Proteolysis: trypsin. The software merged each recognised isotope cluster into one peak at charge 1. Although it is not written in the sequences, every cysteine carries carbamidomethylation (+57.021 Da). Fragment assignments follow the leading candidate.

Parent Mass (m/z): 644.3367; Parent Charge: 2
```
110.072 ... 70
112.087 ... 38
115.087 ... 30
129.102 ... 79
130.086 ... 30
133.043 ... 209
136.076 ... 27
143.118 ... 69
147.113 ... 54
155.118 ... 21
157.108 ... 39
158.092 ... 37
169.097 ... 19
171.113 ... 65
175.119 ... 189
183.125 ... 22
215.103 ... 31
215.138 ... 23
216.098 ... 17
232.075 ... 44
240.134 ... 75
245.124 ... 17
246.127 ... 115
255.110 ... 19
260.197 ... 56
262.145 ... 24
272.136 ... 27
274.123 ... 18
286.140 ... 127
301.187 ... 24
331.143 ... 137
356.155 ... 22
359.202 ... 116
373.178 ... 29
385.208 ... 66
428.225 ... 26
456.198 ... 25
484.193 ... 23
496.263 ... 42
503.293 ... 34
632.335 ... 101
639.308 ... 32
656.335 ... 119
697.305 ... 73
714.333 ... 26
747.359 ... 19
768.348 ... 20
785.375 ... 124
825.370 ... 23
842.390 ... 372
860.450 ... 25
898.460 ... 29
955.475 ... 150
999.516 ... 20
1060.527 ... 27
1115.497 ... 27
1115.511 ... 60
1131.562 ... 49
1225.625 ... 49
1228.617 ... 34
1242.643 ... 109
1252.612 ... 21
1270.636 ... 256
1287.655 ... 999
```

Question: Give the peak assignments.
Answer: {"175.119": "y1 +R", "503.293": "y4 +ITN", "632.335": "y5 +E", "747.359": "y6 +D", "860.450": "y7 +L", "1060.527": "y9 +AE", "1131.562": "y10 +A", "428.225": "b4", "656.335": "b6 +LD", "785.375": "b7 +E", "898.460": "b8 +I", "999.516": "b9 +T", "157.108": "y1-18", "158.092": "y1-17", "272.136": "y2-17", "373.178": "y3-17", "639.308": "b6-17", "768.348": "b7-17", "1287.655": "parent", "112.087": "imm R-17"}

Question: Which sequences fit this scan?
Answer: RAAELDEITNR (prob. 99%)

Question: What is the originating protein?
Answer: Structural maintenance of chromosomes protein (SFRICE_007152, A0A2H1V4J8, Spodoptera frugiperda), residues 1104 to 1114 (other genes whose proteins hold it: 1).

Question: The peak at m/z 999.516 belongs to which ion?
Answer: The annotation at m/z 999.516 is b9, which stands for the first 9 residues (RAAELDEIT), charge 1+.

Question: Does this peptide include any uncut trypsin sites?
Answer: Uncut after R1; total 1.

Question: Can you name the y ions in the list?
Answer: y1, y4, y5, y6, y7, y9 and y10.